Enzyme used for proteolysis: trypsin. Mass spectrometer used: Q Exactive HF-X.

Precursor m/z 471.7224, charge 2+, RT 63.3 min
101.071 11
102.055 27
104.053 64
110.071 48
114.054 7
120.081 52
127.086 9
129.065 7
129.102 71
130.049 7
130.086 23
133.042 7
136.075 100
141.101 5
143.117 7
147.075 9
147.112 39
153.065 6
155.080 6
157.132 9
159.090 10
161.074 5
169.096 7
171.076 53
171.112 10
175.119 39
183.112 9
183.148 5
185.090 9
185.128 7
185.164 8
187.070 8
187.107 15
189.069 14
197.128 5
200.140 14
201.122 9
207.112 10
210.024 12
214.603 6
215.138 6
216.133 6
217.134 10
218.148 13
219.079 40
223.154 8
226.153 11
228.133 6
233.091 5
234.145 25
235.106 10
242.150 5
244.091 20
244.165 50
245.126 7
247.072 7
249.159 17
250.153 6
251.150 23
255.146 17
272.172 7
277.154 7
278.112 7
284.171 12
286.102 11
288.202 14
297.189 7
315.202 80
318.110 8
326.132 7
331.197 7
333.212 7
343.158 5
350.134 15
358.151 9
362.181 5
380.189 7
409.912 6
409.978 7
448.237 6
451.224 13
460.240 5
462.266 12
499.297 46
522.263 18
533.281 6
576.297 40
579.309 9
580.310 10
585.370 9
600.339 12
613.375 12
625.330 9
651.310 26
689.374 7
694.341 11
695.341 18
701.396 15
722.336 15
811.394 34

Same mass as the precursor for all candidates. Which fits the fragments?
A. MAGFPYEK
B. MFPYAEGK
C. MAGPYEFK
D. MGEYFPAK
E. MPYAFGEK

Which one? D, MGEYFPAK. The counts of b and y ions that match are 2 for A, 2 for B, 2 for C, 8 for D and 2 for E.

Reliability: 99%
Peak assignments: {"imm(Y)": 136.075, "y3": 315.202, "y1-H2O": 129.102, "imm(M)": 104.053, "imm(F)": 120.081, "y1": 147.112, "y7": 811.394, "imm(E)": 102.055, "y1-NH3": 130.086, "int. GEY": 350.134, "b2": 189.069, "y2-H2O": 200.140, "y2": 218.148, "y4": 462.266, "y2-NH3": 201.122, "y5": 625.330, "b3": 318.110, "y3-H2O": 297.189, "a2": 161.074}